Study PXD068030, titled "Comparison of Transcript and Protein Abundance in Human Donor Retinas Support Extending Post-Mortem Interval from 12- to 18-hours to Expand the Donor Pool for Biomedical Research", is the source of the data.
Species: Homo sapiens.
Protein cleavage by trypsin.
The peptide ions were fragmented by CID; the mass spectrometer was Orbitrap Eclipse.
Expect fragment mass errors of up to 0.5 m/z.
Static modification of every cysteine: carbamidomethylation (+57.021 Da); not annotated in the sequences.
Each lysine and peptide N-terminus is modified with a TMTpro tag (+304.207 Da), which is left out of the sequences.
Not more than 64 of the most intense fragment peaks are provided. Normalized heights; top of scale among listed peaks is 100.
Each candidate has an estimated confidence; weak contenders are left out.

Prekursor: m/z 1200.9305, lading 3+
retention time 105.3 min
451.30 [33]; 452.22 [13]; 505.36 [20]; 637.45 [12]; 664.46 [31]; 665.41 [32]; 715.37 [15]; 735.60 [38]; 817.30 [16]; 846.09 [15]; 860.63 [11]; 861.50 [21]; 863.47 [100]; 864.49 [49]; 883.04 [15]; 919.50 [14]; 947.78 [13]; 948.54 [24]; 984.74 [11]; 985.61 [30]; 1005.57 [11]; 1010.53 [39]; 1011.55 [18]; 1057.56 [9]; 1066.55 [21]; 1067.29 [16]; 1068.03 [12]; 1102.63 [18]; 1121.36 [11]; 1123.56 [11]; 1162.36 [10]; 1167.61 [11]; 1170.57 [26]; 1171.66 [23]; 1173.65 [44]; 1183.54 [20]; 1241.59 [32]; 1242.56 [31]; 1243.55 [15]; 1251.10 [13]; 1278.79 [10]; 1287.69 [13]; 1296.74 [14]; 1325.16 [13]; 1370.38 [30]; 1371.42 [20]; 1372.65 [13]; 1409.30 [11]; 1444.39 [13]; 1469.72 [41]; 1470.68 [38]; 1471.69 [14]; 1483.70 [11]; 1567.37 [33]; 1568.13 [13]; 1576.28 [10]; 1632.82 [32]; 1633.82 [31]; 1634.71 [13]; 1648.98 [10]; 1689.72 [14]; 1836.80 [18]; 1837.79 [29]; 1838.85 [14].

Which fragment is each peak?
451.30,y1 +K
637.45,y3 +SV
863.47,y5 +PE
1010.53,y6 +F
1170.57,y7 +C
1241.59,y8 +A
883.04,y13++
984.74,y15++ +GF
1066.55,y16++ +Y
505.36,b2 +SL
715.37,b4 +PI
1469.72,b10
1632.82,b11 +Y
1836.80,b13 +GF
1057.56,y16-H2O++
1409.30,b22-H2O++
1689.72,b12 or y12-H2O
452.22,y1 isotope
864.49,y5 isotope
1011.55,y6 isotope
1171.66,y7 isotope
1470.68,b10 isotope
1633.82,b11 isotope

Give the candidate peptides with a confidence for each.
SLPIGCYFNIYGFGSSYEACFPESVK
Confidence: 0.99
Other contenders: none

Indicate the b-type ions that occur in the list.
b2, b4, b10, b11 and b13.

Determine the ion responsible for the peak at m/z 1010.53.
The ion at m/z 1010.53 is y6, corresponding to the last 6 residues (FPESVK), charge 1+.

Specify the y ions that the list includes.
y1, y3, y5, y6, y7, y8, y13, y15 and y16.